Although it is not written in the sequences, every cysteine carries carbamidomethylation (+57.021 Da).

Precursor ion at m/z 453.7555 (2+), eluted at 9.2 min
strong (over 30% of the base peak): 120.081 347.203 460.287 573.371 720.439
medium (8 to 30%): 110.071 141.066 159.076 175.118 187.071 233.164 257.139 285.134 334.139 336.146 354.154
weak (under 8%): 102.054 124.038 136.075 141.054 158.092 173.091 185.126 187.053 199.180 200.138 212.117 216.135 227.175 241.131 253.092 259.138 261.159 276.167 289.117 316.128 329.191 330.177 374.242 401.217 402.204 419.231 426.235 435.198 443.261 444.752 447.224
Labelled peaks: 102.054 = E immonium, 120.081 = F immonium, 158.092 = y(1)-NH3, 159.076 = a(2), 173.091 = int AT, 175.118 = y(1), 185.126 = int LA, 187.071 = b(2), 199.180 = int IL-CO, 227.175 = int IL, 233.164 = int FI-CO, 259.138 = y(2)-NH3, 261.159 = int FI, 276.167 = y(2), 316.128 = b(3)-H2O, 329.191 = y(3)-H2O, 330.177 = y(3)-NH3, 334.139 = b(3), 347.203 = y(3), 374.242 = int FIL, 419.231 = a(4), 443.261 = y(4)-NH3, 444.752 = p-H2O²⁺, 447.224 = b(4), 460.287 = y(4), 573.371 = y(5), 720.439 = y(6)
Leading candidate: GEFILATR
Certainty: high, 99%
Mods: none | Error: -0.7 ppm | Cleavages seen: 6 of 7 | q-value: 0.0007 | Measured neutral mass: 905.496 Da | Order not fixed by the main ion series: G1-E2

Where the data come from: Digestion was done with trypsin. MS instrument: Orbitrap Fusion Lumos.